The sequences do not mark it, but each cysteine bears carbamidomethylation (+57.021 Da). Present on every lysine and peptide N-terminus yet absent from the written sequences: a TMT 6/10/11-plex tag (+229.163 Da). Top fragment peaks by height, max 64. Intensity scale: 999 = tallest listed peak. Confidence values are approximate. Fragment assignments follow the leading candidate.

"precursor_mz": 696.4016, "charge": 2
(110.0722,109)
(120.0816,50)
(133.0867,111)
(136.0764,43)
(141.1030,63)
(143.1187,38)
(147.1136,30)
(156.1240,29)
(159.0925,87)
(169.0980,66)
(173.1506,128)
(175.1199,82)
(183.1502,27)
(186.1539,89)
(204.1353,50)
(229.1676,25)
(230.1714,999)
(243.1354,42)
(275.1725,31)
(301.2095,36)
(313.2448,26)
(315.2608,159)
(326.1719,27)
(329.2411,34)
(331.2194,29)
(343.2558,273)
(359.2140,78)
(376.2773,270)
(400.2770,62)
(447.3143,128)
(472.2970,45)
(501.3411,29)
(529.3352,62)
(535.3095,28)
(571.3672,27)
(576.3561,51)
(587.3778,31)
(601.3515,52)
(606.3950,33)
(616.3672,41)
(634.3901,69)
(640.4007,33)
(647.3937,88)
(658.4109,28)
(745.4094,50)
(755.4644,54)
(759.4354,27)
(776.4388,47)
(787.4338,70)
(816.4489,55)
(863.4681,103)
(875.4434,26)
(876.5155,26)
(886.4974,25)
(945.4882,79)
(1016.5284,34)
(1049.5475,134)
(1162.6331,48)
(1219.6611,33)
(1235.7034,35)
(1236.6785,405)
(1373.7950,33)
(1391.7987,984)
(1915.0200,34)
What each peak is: 159.0925 imm(W) | 230.1714 whole tag | 315.2608 a1 | 343.2558 b1 | 376.2773 y1 | 447.3143 y2 | 501.3411 a2 | 529.3352 b2 | 576.3561 y3 | 616.3672 b3 | 647.3937 y4 | 745.4094 b4 | 776.4388 y5 | 816.4489 b5 | 863.4681 y6 | 945.4882 b6 | 1016.5284 b7 | 1049.5475 y7 | 1391.7987 precursor
Interpretation: LWSEAEAK
Posterior probability: 99%
Elemental formula: C58[13C]8H104N12[15N]2O18; Theoretical neutral mass: 1390.7862 Da; Explained intensity: 60%; Bonds covered: 7 of 7; Protein match: DNA topoisomerase (topB, Q0K5G1); Location: 256-263; Measured neutral mass: 1390.789 Da; Stretches of unproven order: none

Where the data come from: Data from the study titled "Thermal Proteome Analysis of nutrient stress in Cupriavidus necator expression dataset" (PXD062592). This one is from Cupriavidus necator H16. Protease: trypsin. Acquisition instrument: Q Exactive. These are deconvoluted peaks, so an ion of higher charge, the precursor included, can appear at its 1+ m/z.